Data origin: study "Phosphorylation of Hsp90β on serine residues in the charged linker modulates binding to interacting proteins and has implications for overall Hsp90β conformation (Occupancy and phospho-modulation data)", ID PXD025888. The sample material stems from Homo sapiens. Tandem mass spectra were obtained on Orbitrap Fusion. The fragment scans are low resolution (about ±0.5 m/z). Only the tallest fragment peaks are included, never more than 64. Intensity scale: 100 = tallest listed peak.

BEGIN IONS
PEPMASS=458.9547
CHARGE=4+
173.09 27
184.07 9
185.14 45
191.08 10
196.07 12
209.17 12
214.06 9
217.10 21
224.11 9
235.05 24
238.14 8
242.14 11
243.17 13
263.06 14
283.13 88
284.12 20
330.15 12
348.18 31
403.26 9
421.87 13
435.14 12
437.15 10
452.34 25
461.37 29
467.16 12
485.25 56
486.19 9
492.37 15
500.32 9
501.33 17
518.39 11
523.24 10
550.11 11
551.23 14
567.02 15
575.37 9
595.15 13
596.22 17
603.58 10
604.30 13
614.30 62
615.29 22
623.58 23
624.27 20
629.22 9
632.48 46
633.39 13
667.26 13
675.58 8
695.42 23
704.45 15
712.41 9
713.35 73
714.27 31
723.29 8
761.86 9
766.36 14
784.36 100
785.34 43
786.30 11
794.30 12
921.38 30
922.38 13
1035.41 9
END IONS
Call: YFDGSGGNNHAVEHYR[+10.0083]
ID confidence: 99%
Molecular formula: C73[13C]6H107N21[15N]4O26
Share of listed intensity explained: 60%
Backbone bonds with an ion: 12 of 15
Species: Homo sapiens
Precursor neutral mass: 1831.790 Da
Peaks accounted for: 784.36 (y6), 283.13 (a2), 713.35 (y5), 614.30 (y4), 485.25 (y3), 632.48 (y11 2+), 185.14 (y1), 785.34 (y6 isotope), 348.18 (y2), 714.27 (y5 isotope), 921.38 (y7), 461.37 (y7 2+), 695.42 (y13-H2O 2+ or y5-H2O), 615.29 (y4 isotope), 704.45 (y13 2+), 766.36 (y6-H2O), 922.38 (y7 isotope), 243.17 (y3 2+), 330.15 (y2-H2O), 518.39 (y8 2+), 761.86 (y14 2+), 575.37 (y9 2+), 486.19 (y3 isotope), 1035.41 (y8)